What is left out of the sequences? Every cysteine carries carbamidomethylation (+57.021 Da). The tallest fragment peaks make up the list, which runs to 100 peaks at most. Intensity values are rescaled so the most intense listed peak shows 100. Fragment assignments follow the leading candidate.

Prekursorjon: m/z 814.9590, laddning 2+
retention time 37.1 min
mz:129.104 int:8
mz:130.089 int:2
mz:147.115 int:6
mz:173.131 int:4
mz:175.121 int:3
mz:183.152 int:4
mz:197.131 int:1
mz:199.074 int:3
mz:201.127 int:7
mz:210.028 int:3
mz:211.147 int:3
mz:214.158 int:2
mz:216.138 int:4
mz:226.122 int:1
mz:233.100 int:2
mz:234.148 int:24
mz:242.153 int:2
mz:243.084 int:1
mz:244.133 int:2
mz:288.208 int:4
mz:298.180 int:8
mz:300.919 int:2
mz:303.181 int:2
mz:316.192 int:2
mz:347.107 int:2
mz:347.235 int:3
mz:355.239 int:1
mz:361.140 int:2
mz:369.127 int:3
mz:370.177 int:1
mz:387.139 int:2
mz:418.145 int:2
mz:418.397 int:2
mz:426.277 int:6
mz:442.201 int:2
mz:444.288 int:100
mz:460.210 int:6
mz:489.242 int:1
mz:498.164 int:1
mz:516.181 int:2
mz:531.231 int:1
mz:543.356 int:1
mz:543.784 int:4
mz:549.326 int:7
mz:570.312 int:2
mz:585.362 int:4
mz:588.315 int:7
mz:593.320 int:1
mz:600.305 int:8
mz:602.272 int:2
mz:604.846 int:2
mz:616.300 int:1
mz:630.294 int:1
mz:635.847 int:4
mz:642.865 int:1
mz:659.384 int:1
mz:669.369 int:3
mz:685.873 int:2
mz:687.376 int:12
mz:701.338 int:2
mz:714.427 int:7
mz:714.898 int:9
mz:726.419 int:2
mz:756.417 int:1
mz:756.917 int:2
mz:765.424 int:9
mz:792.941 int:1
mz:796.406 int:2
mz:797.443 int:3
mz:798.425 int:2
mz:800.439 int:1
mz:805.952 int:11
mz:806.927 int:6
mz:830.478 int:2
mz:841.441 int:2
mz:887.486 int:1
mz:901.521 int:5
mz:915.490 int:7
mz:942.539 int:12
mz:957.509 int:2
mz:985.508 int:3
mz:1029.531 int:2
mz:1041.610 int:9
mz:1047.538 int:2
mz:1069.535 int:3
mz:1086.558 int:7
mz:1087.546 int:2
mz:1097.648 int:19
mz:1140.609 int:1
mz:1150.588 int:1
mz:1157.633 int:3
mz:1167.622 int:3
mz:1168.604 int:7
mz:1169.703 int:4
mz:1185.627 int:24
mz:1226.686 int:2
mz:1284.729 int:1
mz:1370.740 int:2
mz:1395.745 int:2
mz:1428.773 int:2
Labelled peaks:
147.115  y1
234.148  y2
347.235  y3
444.288  y4
543.356  y5
714.427  y7
942.539  y9
1041.610  y10
1169.703  y11
585.362  y11^2
1284.729  y12
642.865  y12^2
714.898  y14^2
765.424  y15^2
201.127  b2
460.210  b5
687.376  b7
915.490  b9
1029.531  b10
1086.558  b11
543.784  b11^2
1185.627  b12
593.320  b12^2
129.104  y1-18
130.089  y1-17
216.138  y2-18
426.277  y4-18
756.417  y15-18^2
756.917  y15-17^2
442.201  b5-18
669.369  b7-18
1069.535  b11-17
1167.622  b12-18
1168.604  b12-17
173.131  a2
659.384  a7
1157.633  a12
805.952  precursor-18^2
183.152  PL-28 internal
197.131  VP internal
211.147  PL internal
244.133  DK internal
298.180  PLS internal
361.140  TGSD internal
Assignment: VTGSDKVEVNGVPLSK, firm
Modified residues: none
Elemental formula: C70H121N19O25
Mass error: +15.6 ppm
Intensity explained: 70%
Bond coverage: 13 of 15
Source protein: Pseudouridine synthase (rluB, A0A1D2LJ05)
Measured neutral mass: 1627.903 Da
Looks chimeric with: EMGSEPVADDVVVKR (2+, m/z 815.92): y1 175.121, y8 901.521, y10 1097.648, y11 1226.686, y13 1370.740

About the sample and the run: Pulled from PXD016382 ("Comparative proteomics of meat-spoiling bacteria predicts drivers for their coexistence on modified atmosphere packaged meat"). Recorded for this sample: material: bacterial cells; medium: meat simulation medium; time: exponential growth phase. Digestion protease: trypsin. Fragmentation: HCD; instrument: Q Exactive HF-X.